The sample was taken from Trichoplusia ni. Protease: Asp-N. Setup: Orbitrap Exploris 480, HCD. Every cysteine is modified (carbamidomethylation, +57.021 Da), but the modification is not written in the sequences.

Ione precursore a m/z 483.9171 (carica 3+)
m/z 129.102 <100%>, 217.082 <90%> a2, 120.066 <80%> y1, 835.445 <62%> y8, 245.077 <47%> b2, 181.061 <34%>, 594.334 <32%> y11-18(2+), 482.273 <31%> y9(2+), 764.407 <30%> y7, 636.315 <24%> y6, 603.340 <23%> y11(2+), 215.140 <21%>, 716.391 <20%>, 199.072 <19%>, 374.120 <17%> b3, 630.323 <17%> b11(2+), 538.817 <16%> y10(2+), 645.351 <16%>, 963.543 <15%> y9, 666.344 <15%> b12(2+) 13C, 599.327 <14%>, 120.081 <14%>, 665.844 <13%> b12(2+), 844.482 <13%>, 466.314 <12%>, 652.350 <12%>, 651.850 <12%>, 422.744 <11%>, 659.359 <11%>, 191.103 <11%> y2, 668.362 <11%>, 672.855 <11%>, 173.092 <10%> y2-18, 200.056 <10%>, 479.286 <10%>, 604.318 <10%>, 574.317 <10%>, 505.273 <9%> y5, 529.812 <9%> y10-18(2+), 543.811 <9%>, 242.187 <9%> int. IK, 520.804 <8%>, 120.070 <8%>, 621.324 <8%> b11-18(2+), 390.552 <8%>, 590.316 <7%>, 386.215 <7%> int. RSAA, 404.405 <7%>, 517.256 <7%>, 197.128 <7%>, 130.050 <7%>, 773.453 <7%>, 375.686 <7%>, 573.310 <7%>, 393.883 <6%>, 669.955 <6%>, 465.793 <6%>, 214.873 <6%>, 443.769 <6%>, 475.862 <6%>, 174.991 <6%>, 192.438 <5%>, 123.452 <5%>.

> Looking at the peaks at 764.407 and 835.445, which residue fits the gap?
The step is 71.038; alanine (A) has residue mass 71.037 and matches it.

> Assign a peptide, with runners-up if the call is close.
DEEIKAKMRSAAT
Certainty: almost certain
Alternative assignments: none found

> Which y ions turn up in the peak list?
y1, y2, y5, y6, y7, y8, y9, y10 and y11.

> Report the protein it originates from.
Protein PTCD3 homolog, mitochondrial-like (LOC113508484, A0A7E5X4M0), residues 525 to 537.